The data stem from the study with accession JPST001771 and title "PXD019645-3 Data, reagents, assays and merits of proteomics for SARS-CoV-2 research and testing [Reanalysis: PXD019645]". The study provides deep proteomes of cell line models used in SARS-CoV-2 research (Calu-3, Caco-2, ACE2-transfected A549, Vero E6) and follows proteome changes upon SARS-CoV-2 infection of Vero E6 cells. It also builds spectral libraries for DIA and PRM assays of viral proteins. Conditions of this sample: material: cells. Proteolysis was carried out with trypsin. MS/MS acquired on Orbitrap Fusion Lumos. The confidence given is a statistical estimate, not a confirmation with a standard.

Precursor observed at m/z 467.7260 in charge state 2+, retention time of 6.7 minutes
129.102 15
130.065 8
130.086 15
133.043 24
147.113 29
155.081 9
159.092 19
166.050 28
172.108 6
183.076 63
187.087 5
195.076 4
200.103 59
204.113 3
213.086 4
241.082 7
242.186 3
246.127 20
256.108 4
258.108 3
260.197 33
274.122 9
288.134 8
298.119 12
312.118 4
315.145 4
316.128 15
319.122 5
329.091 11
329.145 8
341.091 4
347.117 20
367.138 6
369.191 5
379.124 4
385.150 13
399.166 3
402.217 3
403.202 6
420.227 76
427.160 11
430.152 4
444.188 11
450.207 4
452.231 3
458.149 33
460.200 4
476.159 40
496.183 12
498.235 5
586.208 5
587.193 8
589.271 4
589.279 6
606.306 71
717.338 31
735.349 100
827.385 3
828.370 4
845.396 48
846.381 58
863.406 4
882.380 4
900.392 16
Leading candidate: AQEWC[Carbamidomethyl]IK
Confidence: high
Other contenders: n/a
Calculated monoisotopic mass: 933.4378 Da
Matched intensity: 81%
Cleavages seen: 6 of 6
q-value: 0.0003
Measured neutral mass: 933.437 Da
Stretches of unproven order: none
Fragment annotation: 735.349 -> y5, 420.227 -> y3, 606.306 -> y4, 183.076 -> b2-NH3, 200.103 -> b2, 846.381 -> y6-NH3, 845.396 -> y6-H2O, 476.159 -> int(EWC[Carbamidomethyl]), 458.149 -> int(EWC[Carbamidomethyl]-H2O), 260.197 -> y2, 717.338 -> y5-H2O, 147.113 -> y1, 133.043 -> imm(C(cam)), 246.127 -> int(C[Carbamidomethyl]I-CO), 347.117 -> int(WC[Carbamidomethyl]), 159.092 -> imm(W), 316.128 -> int(EW), 130.086 -> y1-NH3, 129.102 -> y1-H2O, 298.119 -> int(EW-H2O), 444.188 -> int(QEW), 274.122 -> int(C[Carbamidomethyl]I), 329.145 -> b3, 288.134 -> int(EW-CO), 172.108 -> a2, 589.279 -> y4-NH3, 403.202 -> y3-NH3, 319.122 -> int(WC[Carbamidomethyl]-CO), 460.200 -> int(WC[Carbamidomethyl]I), 312.118 -> b3-NH3, 863.406 -> y6, 258.108 -> int(QE), 242.186 -> y2-H2O, 402.217 -> y3-H2O